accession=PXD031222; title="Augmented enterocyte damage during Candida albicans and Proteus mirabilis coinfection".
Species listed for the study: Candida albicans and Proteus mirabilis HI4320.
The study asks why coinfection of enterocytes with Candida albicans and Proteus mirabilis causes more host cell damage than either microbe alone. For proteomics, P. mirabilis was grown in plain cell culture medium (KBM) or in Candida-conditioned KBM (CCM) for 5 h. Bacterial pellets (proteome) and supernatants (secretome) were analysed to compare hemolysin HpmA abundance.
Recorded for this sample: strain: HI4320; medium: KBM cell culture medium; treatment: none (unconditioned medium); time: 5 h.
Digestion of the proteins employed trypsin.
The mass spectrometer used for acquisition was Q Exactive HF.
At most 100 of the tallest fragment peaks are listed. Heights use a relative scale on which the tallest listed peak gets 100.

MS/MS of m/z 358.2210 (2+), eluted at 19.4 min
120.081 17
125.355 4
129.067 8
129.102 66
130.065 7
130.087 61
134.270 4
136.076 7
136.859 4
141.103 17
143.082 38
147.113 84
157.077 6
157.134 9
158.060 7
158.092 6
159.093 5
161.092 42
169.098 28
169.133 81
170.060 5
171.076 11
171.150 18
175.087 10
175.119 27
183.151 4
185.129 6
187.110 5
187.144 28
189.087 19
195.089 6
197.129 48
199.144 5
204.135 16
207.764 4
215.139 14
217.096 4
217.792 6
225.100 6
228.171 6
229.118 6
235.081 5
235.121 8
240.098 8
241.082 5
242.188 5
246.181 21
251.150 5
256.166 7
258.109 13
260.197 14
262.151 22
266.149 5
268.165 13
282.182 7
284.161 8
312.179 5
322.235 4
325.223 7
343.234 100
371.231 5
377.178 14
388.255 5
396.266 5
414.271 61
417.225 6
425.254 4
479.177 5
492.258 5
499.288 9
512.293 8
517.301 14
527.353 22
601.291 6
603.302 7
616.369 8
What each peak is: 147.113 (y1+ +K); 246.181 (y2+ +V); 343.234 (y3+ +P); 414.271 (y4+ +A); 527.353 (y5+ +I); 189.087 (b2+ +ST); 129.102 (y1-H2O+); 130.087 (y1-NH3+); 228.171 (y2-H2O+); 325.223 (y3-H2O+); 171.076 (b2-H2O+); 284.161 (b3-H2O+); 161.092 (a2+); 268.165 (int(APV)); 282.182 (int(IAP))
Call: STIAPVK
Match confidence: confident, 98%
Modified residues: none | Calculated monoisotopic mass: 714.4276 Da | Error: -0.2 ppm | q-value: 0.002 | Protein match: Methionine--tRNA ligase (metG, B4ESY6) | Neutral mass: 714.427 Da